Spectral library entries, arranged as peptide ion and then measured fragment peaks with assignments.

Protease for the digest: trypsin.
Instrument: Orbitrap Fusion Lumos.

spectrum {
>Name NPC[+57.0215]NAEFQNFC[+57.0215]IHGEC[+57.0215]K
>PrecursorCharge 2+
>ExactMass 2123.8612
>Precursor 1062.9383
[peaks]
- 630.27 (100) <y5>
- 493.21 (59) <y4>
- 372.13 (44) <b3>
- 1164.48 (36) <y9>
- 1439.62 (36) <y11>
- 307.14 (35) <y2>
- 903.38 (32) <y7>
- 133.04 (29) <imm C(cam)>
- 355.11 (28) <b3-NH3>
- 1050.45 (27) <y8>
- 1275.52 (23) <y10-NH3>
- 443.17 (21) <internal PC[+57.0215]NA>
- 258.09 (21) <internal PC[+57.0215]>
- 540.18 (21) <b5-NH3>
- 743.35 (19) <y6>
- 612.25 (19) <y5-H2O>
- 1147.47 (19) <y9-NH3>
- 1292.54 (19) <y10>
- 469.15 (18) <b4-NH3>
- 572.21 (17) <internal PC[+57.0215]NAE>
- 246.09 (17)
- 1568.65 (16) <y12>
- 557.21 (15) <b5>
- 263.11 (15)
- 275.08 (15) <internal C[+57.0215]N>
- 184.11 (15) <a2>
- 686.26 (13) <b6>
- 230.10 (13) <internal PC[+57.0215]-CO>
- 346.12 (12) <internal C[+57.0215]NA>
- 502.17 (11)
- 110.07 (11) <imm H>
- 212.10 (10) <b2>
- 324.13 (10) <internal HGE>
- 669.23 (9) <b6-NH3>
- 452.12 (9)
- 313.09 (9)
- 486.18 (9) <b4>
- 484.16 (9) <internal HGEC[+57.0215]>
- 418.17 (9) <y3-H2O>
- 436.19 (8) <y3>
- 816.30 (8) <b7-NH3>
- 354.12 (8) <b3-H2O>
- 1422.56 (7)
- 281.12 (7)
- 1569.68 (7)
- 523.16 (7)
- 195.08 (7) <b2-NH3>
- 1639.68 (7) <y13>
- 390.17 (7) <internal FQN>
- 1006.42 (7)
- 338.08 (7)
- 904.37 (7)
- 1753.72 (6) <y14>
- 395.17 (6)
- 1133.48 (6)
- 120.08 (6) <imm F>
- 481.15 (6)
- 672.29 (6)
- 415.17 (6)
- 410.11 (5)
- 597.24 (5)
- 411.18 (5) <internal C[+57.0215]IH>
- 744.33 (5)
- 885.36 (5) <y7-H2O>
}
Confidence: very high

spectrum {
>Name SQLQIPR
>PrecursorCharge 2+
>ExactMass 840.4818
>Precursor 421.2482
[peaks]
- 626.40 (100) <y5>
- 216.10 (44) <b2>
- 513.31 (42) <y4>
- 272.17 (34) <y2>
- 105.07 (33)
- 255.14 (22) <y2-NH3>
- 385.26 (18) <y3>
- 181.06 (18)
- 737.43 (18) <y6-NH3>
- 242.15 (13) <internal QL>
- 175.12 (11) <y1>
- 496.29 (8) <y4-NH3>
- 736.45 (8)
- 495.30 (8) <y4-H2O>
- 199.07 (7) <b2-NH3>
- 353.18 (5)
- 329.18 (5) <b3>
- 164.03 (4)
- 197.13 (4)
- 188.10 (4) <a2>
- 368.23 (4) <y3-NH3>
- 324.15 (3)
- 198.09 (3) <b2-H2O>
- 284.16 (3)
- 148.14 (2)
- 214.15 (2) <internal QL-CO>
- 225.12 (2)
- 101.07 (2) <imm Q>
- 110.07 (2)
- 212.14 (2)
- 126.05 (2)
- 195.11 (2)
- 143.12 (2)
- 355.23 (2) <internal LQI>
- 154.05 (2)
- 237.12 (2)
- 140.08 (2)
- 131.12 (2)
- 440.22 (2) <b4-NH3>
- 254.16 (2) <y2-H2O>
- 224.14 (2)
- 196.14 (2)
- 312.16 (1) <b3-NH3>
- 620.68 (1)
- 294.14 (1)
- 280.07 (1)
- 184.35 (1)
- 446.90 (1)
- 171.08 (1)
- 299.39 (1)
- 239.16 (1)
- 135.27 (1)
- 136.08 (1)
- 120.08 (1)
- 129.10 (1)
}
Confidence: very high

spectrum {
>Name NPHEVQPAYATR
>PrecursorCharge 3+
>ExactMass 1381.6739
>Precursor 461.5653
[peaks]
- 921.49 (100)
- 714.39 (35)
- 586.33 (24)
- 208.11 (20)
- 678.35 (15) <y6>
- 510.27 (12) <y4>
- 643.35 (10)
- 180.11 (7)
- 175.12 (7) <y1>
- 489.28 (7)
- 581.30 (5) <y5>
- 705.33 (5) <b6>
- 634.29 (5)
- 577.27 (4) <b5>
- 347.20 (3) <y3>
- 252.13 (3)
- 432.26 (3)
- 267.11 (3)
- 345.22 (3)
- 747.38 (3)
- 348.16 (3)
- 719.38 (2)
- 209.09 (2)
- 494.23 (2)
- 366.18 (2)
- 478.20 (2) <b4>
- 549.28 (2) <a5>
- 101.07 (2) <imm Q>
- 136.08 (2) <imm Y>
- 181.10 (2)
- 904.47 (2)
- 568.32 (2)
- 337.15 (2)
- 688.30 (2) <b6-NH3>
- 158.09 (2) <y1-NH3>
- 331.15 (2) <b3-H2O>
- 141.10 (1)
- 383.21 (1)
- 169.10 (1)
- 452.24 (1)
- 560.25 (1) <b5-NH3>
- 110.07 (1) <imm H>
- 129.07 (1)
- 280.13 (1)
- 279.15 (1)
- 259.14 (1) <y2-NH3>
- 463.23 (1)
- 336.17 (1)
- 697.36 (1)
}
Confidence: very high